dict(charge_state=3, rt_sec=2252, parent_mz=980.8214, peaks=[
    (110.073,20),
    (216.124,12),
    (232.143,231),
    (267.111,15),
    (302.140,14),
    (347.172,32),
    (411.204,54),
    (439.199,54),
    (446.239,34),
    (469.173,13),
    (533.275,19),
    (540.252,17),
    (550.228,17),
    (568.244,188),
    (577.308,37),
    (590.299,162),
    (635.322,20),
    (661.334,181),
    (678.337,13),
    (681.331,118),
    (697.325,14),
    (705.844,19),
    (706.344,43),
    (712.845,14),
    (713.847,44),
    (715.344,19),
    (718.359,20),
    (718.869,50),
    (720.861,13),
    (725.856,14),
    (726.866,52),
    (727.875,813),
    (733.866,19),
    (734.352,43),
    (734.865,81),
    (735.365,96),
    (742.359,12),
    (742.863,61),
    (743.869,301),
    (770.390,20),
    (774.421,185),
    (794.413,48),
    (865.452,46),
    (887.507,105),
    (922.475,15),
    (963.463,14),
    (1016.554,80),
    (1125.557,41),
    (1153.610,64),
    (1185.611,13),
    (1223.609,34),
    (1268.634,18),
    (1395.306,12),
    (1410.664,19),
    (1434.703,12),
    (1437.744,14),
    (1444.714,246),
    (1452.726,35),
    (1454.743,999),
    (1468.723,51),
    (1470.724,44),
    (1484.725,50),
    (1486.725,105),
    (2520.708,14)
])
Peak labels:
232.143	y2
347.172	y3
446.239	y4
533.275	y5
590.299	y6
661.334	y7
774.421	y8
887.507	y9
1016.554	y10
1153.610	y11
577.308	y11++
1268.634	y12
678.337	y13++
1454.743	y14
727.875	y14++
718.869	y14-H2O++
735.365	b14-NH3++
267.111	internal-HE
302.140	internal-VSD
439.199	internal-VSDH
469.173	internal-SDHE
110.073	imm. H
Proposed sequence: QTLDEARDGVSSVKVSDHEILAGSVDGR (fairly confident)
Calculated mass: 2939.4585 Da
Share of listed intensity explained: 61%
Bond coverage: 13 of 27
Source protein: WD repeat domain-containing protein 83 (WDR83, Q9BRX9)
Position in protein: 147-174
Precursor neutral mass: 2939.442 Da
Stretches of unproven order: Q1-K14, G27-R28

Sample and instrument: Source species: Homo sapiens. These are HCD spectra.